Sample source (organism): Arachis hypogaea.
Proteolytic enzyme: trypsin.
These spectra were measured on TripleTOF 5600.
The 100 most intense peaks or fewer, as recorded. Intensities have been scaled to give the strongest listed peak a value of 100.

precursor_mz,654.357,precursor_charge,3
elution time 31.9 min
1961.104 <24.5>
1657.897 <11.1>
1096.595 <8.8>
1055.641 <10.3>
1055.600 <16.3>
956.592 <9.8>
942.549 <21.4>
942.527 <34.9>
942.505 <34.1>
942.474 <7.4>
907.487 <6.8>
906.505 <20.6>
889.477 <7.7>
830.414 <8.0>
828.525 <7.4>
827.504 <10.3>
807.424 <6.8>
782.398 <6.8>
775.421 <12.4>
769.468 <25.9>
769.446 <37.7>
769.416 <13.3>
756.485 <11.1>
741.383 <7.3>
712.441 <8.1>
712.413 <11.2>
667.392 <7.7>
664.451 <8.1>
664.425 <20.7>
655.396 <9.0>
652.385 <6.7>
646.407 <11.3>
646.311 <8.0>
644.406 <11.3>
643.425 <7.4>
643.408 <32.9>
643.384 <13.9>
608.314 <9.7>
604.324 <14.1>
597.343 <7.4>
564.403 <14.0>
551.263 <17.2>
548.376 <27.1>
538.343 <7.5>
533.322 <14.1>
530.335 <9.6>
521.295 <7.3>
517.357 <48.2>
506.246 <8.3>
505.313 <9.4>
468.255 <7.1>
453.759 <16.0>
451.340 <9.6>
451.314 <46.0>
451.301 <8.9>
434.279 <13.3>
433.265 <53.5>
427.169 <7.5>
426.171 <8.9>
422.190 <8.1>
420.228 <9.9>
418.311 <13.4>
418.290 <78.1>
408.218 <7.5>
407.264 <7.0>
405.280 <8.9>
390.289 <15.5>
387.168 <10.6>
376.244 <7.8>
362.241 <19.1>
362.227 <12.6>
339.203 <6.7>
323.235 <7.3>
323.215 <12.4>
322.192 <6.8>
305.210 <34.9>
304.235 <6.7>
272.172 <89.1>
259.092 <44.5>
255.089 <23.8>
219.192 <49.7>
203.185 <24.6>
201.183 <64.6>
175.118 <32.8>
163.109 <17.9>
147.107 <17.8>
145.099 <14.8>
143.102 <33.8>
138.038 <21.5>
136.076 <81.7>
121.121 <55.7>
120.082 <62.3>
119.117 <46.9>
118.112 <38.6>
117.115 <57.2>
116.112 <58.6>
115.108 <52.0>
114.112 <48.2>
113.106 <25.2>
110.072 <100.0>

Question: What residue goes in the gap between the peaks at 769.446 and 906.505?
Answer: The gap comes to 137.059. The residue that fits is histidine (H), residue mass 137.059.

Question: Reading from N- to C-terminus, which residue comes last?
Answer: K = lysine.

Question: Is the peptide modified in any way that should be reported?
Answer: Yes, an iTRAQ 8-plex tag on the N-terminus and an iTRAQ 8-plex tag on K12.

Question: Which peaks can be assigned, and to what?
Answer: 110.072: immonium H; 113.106: reporter; 114.112: reporter; 115.108: reporter; 116.112: reporter; 117.115: reporter; 118.112: reporter; 119.117: reporter; 121.121: reporter; 136.076: immonium Y; 305.210: cleaved tag; 390.289: a1; 418.290: b1; 434.279: y1-NH3; 451.314: y1; 453.759: y6^2+; 517.357: b2; 646.407: b3-H2O; 664.425: b3; 712.441: y4; 769.446: y5; 827.504: b4; 889.477: y6-NH3; 906.505: y6; 942.527: b5; 1055.600: b6; 1961.104: precursor

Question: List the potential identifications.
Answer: [+304.2054]-LVFYDLHGGGFK[+304.2054]
Posterior probability: 99%

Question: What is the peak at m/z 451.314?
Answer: The peak at m/z 451.314 is y1: the last residue (K), charge 1+.

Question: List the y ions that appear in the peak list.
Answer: y1, y4, y5 and y6.

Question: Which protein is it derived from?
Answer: Lysine--tRNA ligase (Ahy_A01g001534, A0A445ENV4), residues 172 to 183; number of other genes with the same peptide: 1.

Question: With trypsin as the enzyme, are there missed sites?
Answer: None were missed.